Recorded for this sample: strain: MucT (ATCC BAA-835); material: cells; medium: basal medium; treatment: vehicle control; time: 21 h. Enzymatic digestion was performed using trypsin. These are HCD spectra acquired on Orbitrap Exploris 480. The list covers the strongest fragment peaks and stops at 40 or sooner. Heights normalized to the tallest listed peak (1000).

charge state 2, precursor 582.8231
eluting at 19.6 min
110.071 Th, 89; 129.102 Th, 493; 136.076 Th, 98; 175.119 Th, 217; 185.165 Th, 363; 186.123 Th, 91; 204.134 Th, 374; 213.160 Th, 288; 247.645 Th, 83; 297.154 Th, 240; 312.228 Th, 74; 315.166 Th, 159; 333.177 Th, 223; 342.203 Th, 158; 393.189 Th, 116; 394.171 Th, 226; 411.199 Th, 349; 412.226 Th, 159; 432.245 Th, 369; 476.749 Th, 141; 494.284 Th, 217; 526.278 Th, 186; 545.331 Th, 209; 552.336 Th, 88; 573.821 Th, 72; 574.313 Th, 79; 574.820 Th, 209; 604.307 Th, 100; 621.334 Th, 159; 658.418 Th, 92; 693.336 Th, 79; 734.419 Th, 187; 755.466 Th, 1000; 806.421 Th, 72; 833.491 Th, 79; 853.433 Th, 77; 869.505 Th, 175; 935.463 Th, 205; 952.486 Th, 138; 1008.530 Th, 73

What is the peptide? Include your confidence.
LVELTDYRR
Probability correct: 99%

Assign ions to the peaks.
y_1 +R 175.119 | y_3 +YR 494.284 | y_6 2+ +LTD 412.226 | y_7 +E 952.486 | y_7 2+ 476.749 | y_8 2+ +V 526.278 | b_2 +LV 213.160 | b_3 +E 342.203 | y_5-NH3 693.336 | y_6-NH3 806.421 | y_7-NH3 935.463 | a_2 185.165 | prec-H2O 2+ 573.821 | prec-NH3 2+ 574.313 | imm Y 136.076

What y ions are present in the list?
y1, y3, y6, y7 and y8.